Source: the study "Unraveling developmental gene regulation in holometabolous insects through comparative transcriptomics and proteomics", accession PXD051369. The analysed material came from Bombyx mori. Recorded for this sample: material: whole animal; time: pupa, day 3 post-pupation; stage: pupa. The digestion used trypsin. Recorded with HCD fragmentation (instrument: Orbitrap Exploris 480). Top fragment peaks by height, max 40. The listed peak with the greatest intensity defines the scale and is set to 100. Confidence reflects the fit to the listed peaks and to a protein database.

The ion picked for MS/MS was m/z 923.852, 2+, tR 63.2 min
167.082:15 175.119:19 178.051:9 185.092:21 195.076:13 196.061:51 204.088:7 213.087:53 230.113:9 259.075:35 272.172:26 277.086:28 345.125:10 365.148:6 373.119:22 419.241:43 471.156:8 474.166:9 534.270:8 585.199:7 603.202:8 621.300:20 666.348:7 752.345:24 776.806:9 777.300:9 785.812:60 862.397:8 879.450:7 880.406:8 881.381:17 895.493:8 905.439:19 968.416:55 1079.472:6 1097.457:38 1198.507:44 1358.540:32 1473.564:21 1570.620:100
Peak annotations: 175.119: y1 | 213.087: b2-CH4SO | 259.075: b2-H2O | 272.172: y2 | 277.086: b2 | 373.119: PDC(+57.02) internal | 419.241: y3 | 471.156: b4-H2O | 474.166: PDC(+57.02)T internal | 534.270: y4 | 585.199: b5-CH4SO | 621.300: y5 | 752.345: y6 | 776.806: y13-H2O^2+ | 777.300: y13-NH3^2+ | 785.812: y13^2+ | 881.381: y7 | 968.416: y8 | 1097.457: y9 | 1198.507: y10 | 1358.540: y11 | 1473.564: y12 | 1570.620: y13
Likeliest peptide: EM(+15.99)PDC(+57.02)TESEMSDFPR, 99%
Modified residues: oxidation on M2 and carbamidomethylation on C5
Explained intensity: 76%
Bond coverage: 13 of 14
Source protein: Secreted protein acidic and rich in cysteine (732958, Q1HPY3)
Measured neutral mass: 1845.689 Da